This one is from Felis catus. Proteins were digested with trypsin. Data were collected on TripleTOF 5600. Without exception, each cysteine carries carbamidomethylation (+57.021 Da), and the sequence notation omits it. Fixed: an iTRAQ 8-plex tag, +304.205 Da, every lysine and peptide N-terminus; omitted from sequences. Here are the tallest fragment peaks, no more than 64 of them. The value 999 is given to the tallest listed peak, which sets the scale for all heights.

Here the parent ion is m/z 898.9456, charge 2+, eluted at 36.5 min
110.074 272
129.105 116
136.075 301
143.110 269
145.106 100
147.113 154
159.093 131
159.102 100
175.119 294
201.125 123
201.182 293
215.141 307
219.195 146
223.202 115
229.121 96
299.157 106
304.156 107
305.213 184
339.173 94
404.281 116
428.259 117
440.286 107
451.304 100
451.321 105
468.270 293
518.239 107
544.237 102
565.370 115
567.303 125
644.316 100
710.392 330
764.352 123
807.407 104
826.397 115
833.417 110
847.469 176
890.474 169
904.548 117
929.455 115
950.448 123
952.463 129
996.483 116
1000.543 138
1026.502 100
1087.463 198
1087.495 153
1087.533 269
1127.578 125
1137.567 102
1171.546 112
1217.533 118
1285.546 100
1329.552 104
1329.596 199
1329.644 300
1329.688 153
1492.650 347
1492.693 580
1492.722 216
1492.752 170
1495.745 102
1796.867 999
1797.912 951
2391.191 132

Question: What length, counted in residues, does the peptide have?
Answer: The peptide has 11 residues.

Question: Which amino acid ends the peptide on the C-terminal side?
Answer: Arginine (R)

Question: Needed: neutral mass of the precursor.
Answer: Applying (m/z − 1.00728) × 2 yields 1795.877 Da.

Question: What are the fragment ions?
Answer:
175.119: y1 +R
304.156: y2 +E
764.352: y6
950.448: y7 +W
1087.495: y8 +H
1329.644: y10 +LE
468.270: b1 +Y
710.392: b3 +LE
847.469: b4 +H
440.286: a1
518.239: int WLSM
110.074: imm H
136.075: imm Y
159.093: imm W
305.213: whole tag

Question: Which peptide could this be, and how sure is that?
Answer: {"YLEHWLSMEER": "almost certain, 99%"}

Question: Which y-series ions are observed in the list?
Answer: y1, y2, y6, y7, y8 and y10.

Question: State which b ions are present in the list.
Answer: b1, b3 and b4.